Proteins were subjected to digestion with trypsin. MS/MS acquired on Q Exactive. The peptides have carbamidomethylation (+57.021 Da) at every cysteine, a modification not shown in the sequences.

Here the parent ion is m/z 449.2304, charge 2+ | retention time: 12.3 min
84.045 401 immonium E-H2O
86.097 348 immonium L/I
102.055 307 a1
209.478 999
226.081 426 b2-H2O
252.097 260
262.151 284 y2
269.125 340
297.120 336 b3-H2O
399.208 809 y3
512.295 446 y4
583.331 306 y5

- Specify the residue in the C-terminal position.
  Arginine, R.

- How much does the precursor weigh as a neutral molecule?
  896.446 Da, calculated as (m/z − 1.00728) × 2.

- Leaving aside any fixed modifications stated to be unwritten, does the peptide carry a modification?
  No modifications to list.

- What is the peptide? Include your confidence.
  ENAAIHSR
Estimated confidence: very high, 99%